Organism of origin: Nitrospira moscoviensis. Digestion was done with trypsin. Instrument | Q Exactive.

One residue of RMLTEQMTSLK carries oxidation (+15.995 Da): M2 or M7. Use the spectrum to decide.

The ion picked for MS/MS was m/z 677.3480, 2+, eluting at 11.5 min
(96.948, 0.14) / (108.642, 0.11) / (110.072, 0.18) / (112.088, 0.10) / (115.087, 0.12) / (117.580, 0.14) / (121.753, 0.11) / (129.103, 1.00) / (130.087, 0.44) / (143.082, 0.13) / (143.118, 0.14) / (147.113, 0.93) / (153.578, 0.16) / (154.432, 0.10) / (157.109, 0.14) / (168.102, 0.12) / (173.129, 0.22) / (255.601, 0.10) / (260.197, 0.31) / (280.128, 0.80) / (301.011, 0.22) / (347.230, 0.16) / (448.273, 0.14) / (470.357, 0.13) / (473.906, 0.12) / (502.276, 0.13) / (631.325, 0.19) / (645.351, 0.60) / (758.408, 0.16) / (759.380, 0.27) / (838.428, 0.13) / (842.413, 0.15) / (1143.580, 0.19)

Modified at M7: RMLTEQM[Oxidation]TSLK. M7, not M2, is consistent with b4 at 502.276, b5 at 631.325 and b6 at 759.380.

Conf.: 99%
Labelled peaks: 147.113 [y1] | 260.197 [y2] | 347.230 [y3] | 448.273 [y4] | 502.276 [b4] | 631.325 [b5] | 759.380 [b6] | 129.103 [y1-H2O] | 130.087 [y1-NH3] | 842.413 [b7-CH4SO] | 1143.580 [b10-CH4SO] | 645.351 [prec-CH4SO^2] | 112.088 [imm. R-NH3]